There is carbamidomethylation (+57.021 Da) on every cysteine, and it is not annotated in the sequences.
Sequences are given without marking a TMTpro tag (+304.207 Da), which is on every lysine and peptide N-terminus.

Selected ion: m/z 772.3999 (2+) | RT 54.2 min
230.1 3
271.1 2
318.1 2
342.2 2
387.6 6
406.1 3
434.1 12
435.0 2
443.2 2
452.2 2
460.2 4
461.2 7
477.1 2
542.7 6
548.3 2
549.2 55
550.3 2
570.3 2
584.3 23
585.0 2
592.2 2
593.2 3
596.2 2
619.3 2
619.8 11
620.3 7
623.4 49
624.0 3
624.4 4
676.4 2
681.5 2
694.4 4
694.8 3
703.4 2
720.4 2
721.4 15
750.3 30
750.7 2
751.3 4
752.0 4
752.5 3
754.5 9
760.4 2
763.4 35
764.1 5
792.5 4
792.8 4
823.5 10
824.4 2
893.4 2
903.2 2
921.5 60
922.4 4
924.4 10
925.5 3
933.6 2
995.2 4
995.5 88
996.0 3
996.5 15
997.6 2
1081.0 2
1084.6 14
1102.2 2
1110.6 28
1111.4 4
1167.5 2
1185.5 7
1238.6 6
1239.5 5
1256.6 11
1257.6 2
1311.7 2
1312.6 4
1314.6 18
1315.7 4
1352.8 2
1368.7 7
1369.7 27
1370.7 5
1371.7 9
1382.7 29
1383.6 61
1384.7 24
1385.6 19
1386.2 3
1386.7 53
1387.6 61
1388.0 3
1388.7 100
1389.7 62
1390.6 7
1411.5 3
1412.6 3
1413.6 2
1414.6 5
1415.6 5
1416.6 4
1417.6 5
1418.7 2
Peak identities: y4 (460.2); y5 +Y (623.4); y7 +AE (823.5); y8 +T (924.4); y9 +A (995.5); y10 +D (1110.6); b1 +E (434.1); b2 +D (549.2); b3 +A (620.3); b4 +T (721.4); b5 +A (792.5); b6 +E (921.5); b7 +Y (1084.6); b8 +T (1185.5); b9 +A (1256.6); b10 +L (1369.7); b8-H2O (1167.5); b9-H2O (1238.6); p-H2O++ (763.4); b1 13C (435.0); b2 13C (550.3); y7 13C (824.4); b6 13C (922.4); y8 13C (925.5); y10 13C (1111.4); b9-H2O 13C (1239.5); b9 13C (1257.6); b10 13C (1370.7)
Top candidate: EDATAEYTALR
Confidence: 0.99
Modifications: only the fixed ones | Chemical formula: C60[13C]7H107N15[15N]2O24 | Source protein: 3-methylmercaptopropionyl-CoA ligase (DmdB) (KY5_3951c, A0A291QB85) | Organism: Streptomyces formicae | Residues whose order the peaks leave open: none

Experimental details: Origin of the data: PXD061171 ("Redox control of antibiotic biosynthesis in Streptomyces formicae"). The specimen is from Streptomyces formicae. Conditions of this sample: material: whole-cell biomass; medium: SFM agar; time: 5 days growth. Proteins were subjected to digestion with trypsin. Note that the data were acquired on Orbitrap Eclipse with CID fragmentation. Low-resolution MS/MS; allow 0.5 m/z on fragment masses.